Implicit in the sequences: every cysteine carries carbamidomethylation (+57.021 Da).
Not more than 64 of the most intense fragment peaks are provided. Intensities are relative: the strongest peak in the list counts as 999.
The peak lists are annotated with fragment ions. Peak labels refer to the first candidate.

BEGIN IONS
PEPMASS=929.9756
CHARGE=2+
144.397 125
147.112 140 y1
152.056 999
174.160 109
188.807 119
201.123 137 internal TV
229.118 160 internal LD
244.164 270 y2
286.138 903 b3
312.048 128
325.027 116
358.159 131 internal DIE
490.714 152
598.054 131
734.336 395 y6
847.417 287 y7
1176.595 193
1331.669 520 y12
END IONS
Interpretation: GLDIEGVQTVINMNMPK
ID confidence: 90%
Alternatives: none close
Chemical formula: C79H135N21O26S2
Intensity explained: 59%
Neutral mass: 1857.937 Da
Order taken from the database: G1-D3, I4-E5, G6-V10, N12-M15

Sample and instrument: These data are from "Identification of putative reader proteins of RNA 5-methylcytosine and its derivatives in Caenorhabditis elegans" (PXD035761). Sample organism: Caenorhabditis elegans. Recorded for this sample: material: whole worm lysate, RNA bait pulldown; time: gravid adult; medium: NGM plates with E. coli HB101. Digest: trypsin. MS/MS acquired on Q Exactive. The peak lists were processed by MaxQuant, which moves fragments of known charge to their 1+ m/z.